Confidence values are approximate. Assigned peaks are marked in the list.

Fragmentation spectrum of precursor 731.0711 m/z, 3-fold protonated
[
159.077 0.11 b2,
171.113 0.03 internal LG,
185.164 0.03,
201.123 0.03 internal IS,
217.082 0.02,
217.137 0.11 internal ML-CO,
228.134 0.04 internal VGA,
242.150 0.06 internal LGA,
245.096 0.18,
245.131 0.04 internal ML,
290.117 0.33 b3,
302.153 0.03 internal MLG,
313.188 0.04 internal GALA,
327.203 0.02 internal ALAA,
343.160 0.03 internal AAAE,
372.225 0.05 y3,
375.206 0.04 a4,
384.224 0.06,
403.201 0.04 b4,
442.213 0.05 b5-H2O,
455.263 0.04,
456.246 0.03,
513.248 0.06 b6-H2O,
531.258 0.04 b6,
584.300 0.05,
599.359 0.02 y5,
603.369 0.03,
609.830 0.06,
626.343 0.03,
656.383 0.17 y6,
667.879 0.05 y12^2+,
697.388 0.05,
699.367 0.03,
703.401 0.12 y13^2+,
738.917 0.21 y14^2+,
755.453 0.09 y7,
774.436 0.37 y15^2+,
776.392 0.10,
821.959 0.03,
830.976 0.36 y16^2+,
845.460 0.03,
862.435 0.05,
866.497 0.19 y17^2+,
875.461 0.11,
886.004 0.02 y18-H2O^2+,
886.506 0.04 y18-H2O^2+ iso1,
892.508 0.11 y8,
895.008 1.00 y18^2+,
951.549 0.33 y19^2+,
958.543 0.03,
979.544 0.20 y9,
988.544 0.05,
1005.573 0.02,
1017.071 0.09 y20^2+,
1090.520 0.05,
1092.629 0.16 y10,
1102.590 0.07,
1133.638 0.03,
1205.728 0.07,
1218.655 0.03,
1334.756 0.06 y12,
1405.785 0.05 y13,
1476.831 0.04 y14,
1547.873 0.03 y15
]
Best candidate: SAMLGALAAAEIISHVGARPQK - 99%
Theoretical neutral mass: 2190.1943 Da; Error: -1.3 ppm; Cleavages seen: 16 of 21; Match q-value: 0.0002

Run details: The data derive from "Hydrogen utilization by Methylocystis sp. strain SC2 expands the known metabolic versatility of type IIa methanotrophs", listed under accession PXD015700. Sample source (organism): Methylocystis hydrogenophila. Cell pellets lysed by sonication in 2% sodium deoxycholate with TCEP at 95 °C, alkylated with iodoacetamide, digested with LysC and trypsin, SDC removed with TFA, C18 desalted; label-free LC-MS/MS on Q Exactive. Experimental condition: strain: SC2; material: cells. Proteolysis was carried out with trypsin. Acquisition instrument: Q Exactive.